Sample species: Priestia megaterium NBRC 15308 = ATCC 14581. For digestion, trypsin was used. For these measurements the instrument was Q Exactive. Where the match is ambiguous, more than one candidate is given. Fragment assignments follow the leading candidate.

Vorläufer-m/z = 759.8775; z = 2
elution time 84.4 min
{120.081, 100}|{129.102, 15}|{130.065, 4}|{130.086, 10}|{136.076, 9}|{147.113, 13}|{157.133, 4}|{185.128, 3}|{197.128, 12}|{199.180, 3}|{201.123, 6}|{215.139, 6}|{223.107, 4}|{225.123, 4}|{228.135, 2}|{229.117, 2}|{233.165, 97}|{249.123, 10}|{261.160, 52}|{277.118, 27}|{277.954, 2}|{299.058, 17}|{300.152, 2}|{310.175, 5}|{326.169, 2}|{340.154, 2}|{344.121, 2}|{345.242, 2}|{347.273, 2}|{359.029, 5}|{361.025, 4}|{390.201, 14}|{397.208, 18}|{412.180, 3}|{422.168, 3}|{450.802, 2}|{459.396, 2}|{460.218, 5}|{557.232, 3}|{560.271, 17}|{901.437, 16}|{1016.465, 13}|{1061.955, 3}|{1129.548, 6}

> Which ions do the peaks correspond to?
* 147.113 = y1+ +K
* 310.175 = y2+ +Y
* 397.208 = y3+ +S
* 560.271 = y4+ +Y
* 901.437 = y8+
* 1016.465 = y9+ +D
* 1129.548 = y10+ +L
* 261.160 = b2+ +IF
* 390.201 = b3+ +E
* 129.102 = y1-H2O+
* 130.086 = y1-NH3+
* 233.165 = a2+
* 201.123 = int(LD-CO)
* 228.135 = int(NL)
* 229.117 = int(LD)
* 249.123 = int(FE-CO)
* 277.118 = int(FE)
* 344.121 = int(DGGN)
* 120.081 = imm F
* 136.076 = imm Y

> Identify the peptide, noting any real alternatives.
{"IFELDGGNLYSYK": "high, 99%"}

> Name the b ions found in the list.
b2 and b3.

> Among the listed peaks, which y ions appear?
y1, y2, y3, y4, y8, y9 and y10.

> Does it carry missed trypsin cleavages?
Missed sites: 0.

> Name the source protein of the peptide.
ATP-binding cassette domain-containing protein (FDZ14_17525, A0A1I2WSP3), residues 225 to 237 (other genes whose proteins hold it: 4).